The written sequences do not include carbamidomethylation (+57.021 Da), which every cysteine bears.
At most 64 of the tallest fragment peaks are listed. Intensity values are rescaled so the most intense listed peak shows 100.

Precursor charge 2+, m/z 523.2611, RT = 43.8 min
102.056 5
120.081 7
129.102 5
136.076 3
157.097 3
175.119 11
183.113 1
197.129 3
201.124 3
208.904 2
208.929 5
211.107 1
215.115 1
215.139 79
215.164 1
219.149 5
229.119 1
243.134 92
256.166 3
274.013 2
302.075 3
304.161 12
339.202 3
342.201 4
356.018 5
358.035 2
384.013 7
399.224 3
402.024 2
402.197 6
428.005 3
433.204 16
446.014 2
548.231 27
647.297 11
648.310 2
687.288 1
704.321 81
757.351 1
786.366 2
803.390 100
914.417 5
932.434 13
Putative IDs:
* LEVGVDEER - 99%
Mods: none
Molecular formula: C43H72N12O18
Monoisotopic mass: 1044.5088 Da
Precursor error: -1.1 ppm
Intensity explained: 89%
Bond coverage: 8 of 8
Residues the ladder does not order: none
Peak labels:
102.056 5 imm E
120.081 7 ?
129.102 5 internal VG-CO
136.076 3 ?
157.097 3 internal VG
175.119 11 y1
183.113 1 ?
197.129 3 ?
201.124 3 internal EV-CO
208.904 2 ?
208.929 5 ?
211.107 1 internal EV-H2O
215.115 1 ?
215.139 79 a2
215.164 1 ?
219.149 5 ?
229.119 1 internal EV
243.134 92 b2
256.166 3 internal VGV
274.013 2 ?
302.075 3 ?
304.161 12 y2
339.202 3 ?
342.201 4 b3
356.018 5 ?
358.035 2 ?
384.013 7 ?
399.224 3 b4
402.024 2 ?
402.197 6 y7++
428.005 3 ?
433.204 16 y3
446.014 2 ?
548.231 27 y4
647.297 11 y5
648.310 2 ?
687.288 1 y6-NH3
704.321 81 y6
757.351 1 ?
786.366 2 y7-NH3
803.390 100 y7
914.417 5 y8-H2O
932.434 13 y8

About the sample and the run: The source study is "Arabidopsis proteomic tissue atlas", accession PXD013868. organism=Arabidopsis thaliana. Sample details: strain: Columbia-0; genotype: wild type. Proteolysis was carried out with trypsin. Setup: Q Exactive HF, HCD.